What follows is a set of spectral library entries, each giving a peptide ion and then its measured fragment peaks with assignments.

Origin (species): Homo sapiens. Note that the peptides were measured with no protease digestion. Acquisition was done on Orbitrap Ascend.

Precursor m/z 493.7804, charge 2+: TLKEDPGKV
110.071 5
129.102 31
129.108 2
135.034 3
136.076 2
143.118 2
155.118 4
157.097 5
173.129 2
184.074 6
185.165 2
186.124 4
187.144 17 a2
203.122 7
203.139 2
215.139 2 b2
222.124 2
240.134 4
246.182 4 y2
251.151 3
260.198 2
283.177 7 int. PGK
301.188 4
303.203 2 y3
340.197 2
373.172 8 int. KED
382.243 2 y4-H2O
386.714 3 y7++
400.256 33 y4
443.723 2
449.243 2
450.227 2
457.763 3
476.231 2
485.241 3
498.261 2 y5-NH3
501.278 2
527.248 2
536.247 2
553.276 2
569.292 3 b5-H2O
571.332 3
587.304 27 b5
599.326 8
602.326 4
627.307 3
644.320 6 y6
655.347 5
666.360 3
699.393 3
727.389 13
728.379 5
741.379 5 b7
744.364 3
755.409 21
768.426 2
772.422 17 y7
783.380 9
792.891 2
802.395 10
802.478 4
873.479 7
968.525 15
986.565 100
Assignment confidence: 90%

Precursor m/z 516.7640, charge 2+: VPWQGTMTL
117.091 5
120.081 7
120.997 3
121.012 3
121.020 5
121.027 11
121.044 5
121.051 3
121.059 3
121.066 3
131.070 5
132.102 9 y1
133.086 100
136.076 4
155.099 3
171.113 3
173.129 6
175.097 5
177.112 37
184.074 3
187.144 6
199.125 3
199.181 6
215.139 3 y2-H2O
221.084 5
221.138 5
227.175 3
228.135 4
229.119 3
233.150 14 y2
239.149 4
247.154 7
283.175 4
284.139 5
332.222 3
401.687 3
412.199 6
511.269 3 b4
552.258 4
582.343 3
651.324 7 b6-H2O
669.338 6 b6
673.392 9
699.313 3
700.317 4
701.310 3
772.470 3
782.367 7 b7-H2O
784.348 5
785.474 3
786.474 13
788.444 6
800.378 11 b7
802.362 3
804.477 3
805.478 19
857.549 3
883.415 13 b8-H2O
914.535 9
915.440 12 y8-H2O
918.566 4
930.483 7
1014.507 6
1033.476 9
Assignment confidence: 98%

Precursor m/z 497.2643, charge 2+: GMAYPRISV
113.071 29
120.081 21
129.102 3
131.082 20
132.102 5
133.032 5
136.076 21 immonium Y
150.059 8
157.097 3
159.077 4
161.075 16 a2
165.055 4
166.087 9
173.129 6 int. IS-CO
182.082 5
184.073 15
187.090 4
189.070 14 b2
201.124 4 int. IS
203.103 4
205.118 4 y2
207.113 9
212.103 10
213.087 5
215.085 4
219.134 5
229.155 7
231.098 3
233.166 4
260.107 13 b3
261.091 4
279.171 6
311.172 7
342.157 3
394.209 4
395.175 4
409.136 3
413.192 5
472.289 5
474.768 5
479.322 3
526.280 4
561.270 7
571.300 4
571.357 91 y5
571.410 5
584.286 4
601.335 3
655.320 8
686.421 3
696.407 4
714.414 29
734.421 45 y6
761.392 3
765.357 5
773.394 4
774.416 3
792.467 4
805.457 100 y7
813.389 4
827.499 6
836.393 24
862.447 4
879.496 12
Assignment confidence: 98%